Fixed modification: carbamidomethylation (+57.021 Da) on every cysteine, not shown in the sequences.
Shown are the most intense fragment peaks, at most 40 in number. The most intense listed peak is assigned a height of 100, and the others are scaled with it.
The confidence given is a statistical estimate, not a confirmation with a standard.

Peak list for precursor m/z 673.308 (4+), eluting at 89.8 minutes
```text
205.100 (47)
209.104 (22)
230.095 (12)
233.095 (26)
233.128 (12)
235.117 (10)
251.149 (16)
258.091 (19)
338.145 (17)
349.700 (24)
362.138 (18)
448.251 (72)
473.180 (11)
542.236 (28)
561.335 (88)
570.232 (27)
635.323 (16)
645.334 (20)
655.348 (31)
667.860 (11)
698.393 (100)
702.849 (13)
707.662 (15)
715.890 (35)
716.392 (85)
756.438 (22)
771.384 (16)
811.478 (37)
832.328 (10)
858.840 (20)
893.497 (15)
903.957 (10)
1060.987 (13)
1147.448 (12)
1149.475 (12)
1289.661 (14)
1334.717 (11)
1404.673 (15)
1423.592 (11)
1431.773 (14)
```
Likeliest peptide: TMEAHPYSTMHN(deam)SNNYLHLSVSR
Confidence in the match: probable, 95%
Lower-ranked matches: nothing close
Formula: C114H172N34O38S2 | Theoretical neutral mass: 2689.2013 Da | Intensity explained: 67% | Backbone bonds with an ion: 11 of 22 | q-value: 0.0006 | Neutral mass: 2689.203 Da | Order not shown by the fragments: T1-M2, A4-H5, P6-M10, S13-N15, S20-R23
Annotated peaks:
- a(2), 205.100
- internal-AH, 209.104
- b(2), 233.095
- internal-HP, 235.117
- internal-LH, 251.149
- internal-EAH, 338.145
- y(6)(2+), 349.700
- b(3), 362.138
- y(4), 448.251
- a(5), 542.236
- y(5), 561.335
- b(5), 570.232
- y(11)(2+), 645.334
- y(6), 698.393
- y(12)(2+), 702.849
- y(18)(3+), 707.662
- y(13)(2+), 771.384
- y(7), 811.478
- b(15)(2+), 858.840
- y(18)(2+), 1060.987
- b(10), 1149.475
- y(11), 1289.661
- y(12), 1404.673

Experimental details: Digestion of the proteins employed trypsin. Instrument: Q Exactive Plus.